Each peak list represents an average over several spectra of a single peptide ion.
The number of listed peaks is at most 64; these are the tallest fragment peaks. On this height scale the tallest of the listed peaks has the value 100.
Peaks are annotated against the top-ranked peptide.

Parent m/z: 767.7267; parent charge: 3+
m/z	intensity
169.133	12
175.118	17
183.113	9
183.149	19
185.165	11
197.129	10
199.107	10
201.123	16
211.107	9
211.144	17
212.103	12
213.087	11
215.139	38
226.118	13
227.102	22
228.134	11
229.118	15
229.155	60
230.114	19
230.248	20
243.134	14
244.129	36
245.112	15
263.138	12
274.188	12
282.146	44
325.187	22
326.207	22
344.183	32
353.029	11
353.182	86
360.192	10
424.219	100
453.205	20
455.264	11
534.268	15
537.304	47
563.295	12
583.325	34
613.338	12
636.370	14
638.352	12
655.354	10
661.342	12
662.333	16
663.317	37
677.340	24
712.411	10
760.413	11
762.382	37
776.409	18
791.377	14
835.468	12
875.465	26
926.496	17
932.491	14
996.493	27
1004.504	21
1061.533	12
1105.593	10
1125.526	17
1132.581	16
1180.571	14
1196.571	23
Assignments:
175.118  y1
183.113  a2
211.107  b2
282.146  b3
325.187  a4
353.182  b4
424.219  b5
537.304  b6
563.295  y5
613.338  y6-CH4SO
636.370  b7
677.340  y6
712.411  y7-CH4SO
776.409  y7
835.468  b9
875.465  b10-NH3
932.491  y9-CH4SO
996.493  y9
1061.533  y10-CH4SO
1105.593  b12
1125.526  y10
1132.581  y11-CH4SO
1196.571  y11
Interpretation: Q[-17.0265]VAAALVQAGNVAEGYVNGM[+15.9949]LAR
Match confidence: confident, 99%
Lower-ranked matches: nothing close
Modified residues: cyclisation to pyroglutamate on Q1 and oxidation on M20
Monoisotopic mass: 2300.1583 Da
Bonds covered: 14 of 22
Protein's organism: Escherichia coli

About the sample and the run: Taxon: Escherichia coli. Frag. method: HCD.